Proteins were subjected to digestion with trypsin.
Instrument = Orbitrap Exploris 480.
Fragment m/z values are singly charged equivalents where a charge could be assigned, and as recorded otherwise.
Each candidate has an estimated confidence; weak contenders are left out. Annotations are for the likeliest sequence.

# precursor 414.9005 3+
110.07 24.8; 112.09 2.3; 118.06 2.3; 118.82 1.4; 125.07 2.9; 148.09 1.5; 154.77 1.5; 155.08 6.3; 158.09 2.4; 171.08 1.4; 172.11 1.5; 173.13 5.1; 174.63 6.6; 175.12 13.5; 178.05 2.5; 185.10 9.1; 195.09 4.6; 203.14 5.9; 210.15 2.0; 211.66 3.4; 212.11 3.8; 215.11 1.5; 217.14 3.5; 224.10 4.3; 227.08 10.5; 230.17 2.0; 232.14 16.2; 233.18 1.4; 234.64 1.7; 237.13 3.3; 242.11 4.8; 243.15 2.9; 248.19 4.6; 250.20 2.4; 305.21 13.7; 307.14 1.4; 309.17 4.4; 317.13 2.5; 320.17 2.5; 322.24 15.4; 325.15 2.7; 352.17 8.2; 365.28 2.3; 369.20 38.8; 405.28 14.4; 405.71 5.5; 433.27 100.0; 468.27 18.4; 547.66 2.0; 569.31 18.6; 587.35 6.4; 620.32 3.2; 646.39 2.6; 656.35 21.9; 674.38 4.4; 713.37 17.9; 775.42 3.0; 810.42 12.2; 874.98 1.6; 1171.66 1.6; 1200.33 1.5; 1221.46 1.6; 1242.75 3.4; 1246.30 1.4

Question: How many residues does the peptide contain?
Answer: Peptide length = 9 residues.

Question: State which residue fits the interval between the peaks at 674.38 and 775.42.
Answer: A residue mass of 101.05, that of threonine (T), matches the observed gap of 101.04.

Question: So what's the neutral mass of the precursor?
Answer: 1241.680 Da, where the mass equals 3 times (m/z − 1.00728).

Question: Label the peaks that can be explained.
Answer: 175.12 y1+ | 232.14 y2+ | 369.20 y3+ | 185.10 y3++ | 468.27 y4+ | 234.64 y4++ | 569.31 y5+ | 656.35 y6+ | 713.37 y7+ | 810.42 y8+ | 405.71 y8++ | 433.27 b1+ | 587.35 b3+ | 674.38 b4+ | 775.42 b5+ | 158.09 y1-NH3+ | 215.11 y2-NH3+ | 352.17 y3-NH3+ | 405.28 a1+ | 646.39 a4+ | 155.08 int(PG) | 195.09 int(HG) | 224.10 int(PGS-H2O) | 237.13 int(VH) | 242.11 int(PGS) | 110.07 immonium H | 112.09 immonium R-NH3 | 305.21 whole tag

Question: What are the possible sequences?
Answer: [TMTpro]-QPGSTVHGR 99%

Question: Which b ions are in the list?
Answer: b1, b3, b4 and b5.

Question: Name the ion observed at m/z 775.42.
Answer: The peak at m/z 775.42 is the ion b5+, which here means the first 5 residues (QPGST), charge 1+.

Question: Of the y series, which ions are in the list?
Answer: y1, y2, y3, y4, y5, y6, y7 and y8.

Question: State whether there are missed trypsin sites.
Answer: None were missed.